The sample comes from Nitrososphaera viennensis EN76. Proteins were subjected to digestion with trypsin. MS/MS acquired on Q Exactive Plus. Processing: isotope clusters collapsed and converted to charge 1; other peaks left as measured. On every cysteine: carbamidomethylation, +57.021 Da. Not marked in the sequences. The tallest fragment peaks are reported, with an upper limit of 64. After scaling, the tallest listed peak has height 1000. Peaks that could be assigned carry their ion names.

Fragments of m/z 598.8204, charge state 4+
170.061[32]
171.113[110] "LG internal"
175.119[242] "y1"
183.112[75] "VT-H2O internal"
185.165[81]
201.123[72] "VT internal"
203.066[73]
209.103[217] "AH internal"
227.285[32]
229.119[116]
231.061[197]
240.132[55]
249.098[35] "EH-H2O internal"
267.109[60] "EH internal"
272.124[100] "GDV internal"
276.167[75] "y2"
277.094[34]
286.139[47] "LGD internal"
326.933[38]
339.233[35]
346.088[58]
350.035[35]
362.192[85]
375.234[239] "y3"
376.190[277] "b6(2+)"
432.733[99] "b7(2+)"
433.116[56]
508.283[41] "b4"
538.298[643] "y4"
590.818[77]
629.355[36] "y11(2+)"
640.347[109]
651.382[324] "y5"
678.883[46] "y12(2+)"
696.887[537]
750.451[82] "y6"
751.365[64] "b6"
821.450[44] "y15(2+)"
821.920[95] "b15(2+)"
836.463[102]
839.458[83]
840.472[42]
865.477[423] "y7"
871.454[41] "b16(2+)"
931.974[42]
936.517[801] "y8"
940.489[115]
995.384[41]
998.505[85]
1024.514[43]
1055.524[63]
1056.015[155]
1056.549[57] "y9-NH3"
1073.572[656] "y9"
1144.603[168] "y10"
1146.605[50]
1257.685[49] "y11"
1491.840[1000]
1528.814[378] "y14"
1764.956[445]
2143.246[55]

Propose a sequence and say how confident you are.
{"IKEHNELGDVLAHADVLYVTR": 0.99}

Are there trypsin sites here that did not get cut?
1 left uncut: after K2.